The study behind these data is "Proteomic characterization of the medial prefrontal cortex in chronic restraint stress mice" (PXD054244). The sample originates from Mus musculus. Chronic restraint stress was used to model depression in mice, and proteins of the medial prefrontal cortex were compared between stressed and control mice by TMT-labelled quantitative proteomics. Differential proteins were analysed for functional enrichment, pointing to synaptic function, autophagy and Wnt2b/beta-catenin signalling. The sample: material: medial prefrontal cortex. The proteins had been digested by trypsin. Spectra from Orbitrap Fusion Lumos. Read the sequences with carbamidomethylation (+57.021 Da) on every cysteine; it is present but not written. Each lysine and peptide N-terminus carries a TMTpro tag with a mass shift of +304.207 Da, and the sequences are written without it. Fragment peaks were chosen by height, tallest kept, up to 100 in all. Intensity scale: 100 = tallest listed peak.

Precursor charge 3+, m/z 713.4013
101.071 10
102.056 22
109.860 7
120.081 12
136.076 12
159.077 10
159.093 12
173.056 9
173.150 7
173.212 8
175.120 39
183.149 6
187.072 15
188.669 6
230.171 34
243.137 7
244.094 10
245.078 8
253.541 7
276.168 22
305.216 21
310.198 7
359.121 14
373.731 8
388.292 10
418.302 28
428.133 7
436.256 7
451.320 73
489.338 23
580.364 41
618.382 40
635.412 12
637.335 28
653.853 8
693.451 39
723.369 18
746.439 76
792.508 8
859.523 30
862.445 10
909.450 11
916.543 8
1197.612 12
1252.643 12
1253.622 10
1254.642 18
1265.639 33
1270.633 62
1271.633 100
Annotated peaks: y1 +K = 451.320, y2 +E = 580.364, y3 +I = 693.451, y4 +V = 792.508, b1 +I = 418.302, b2 +A = 489.338, b3 +E = 618.382, b4 +Q = 746.439, b5 +L = 859.523, b6 +G = 916.543, internal GEG = 244.094, internal GEGD = 359.121, immonium Q = 101.071, immonium E = 102.056, tag ion = 305.216
Shortlist:
- IAEQLGEGDEVIEK (prob. 0.99)
PTMs: only the fixed ones; Formula: C81[13C]14H158N18[15N]4O32; Error: +2.7 ppm; Bonds covered: 10 of 13; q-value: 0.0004; Protein: Phosphomannomutase 1 (Pmm1, O35621); Taxon: Mus musculus; Measured neutral mass: 2137.182 Da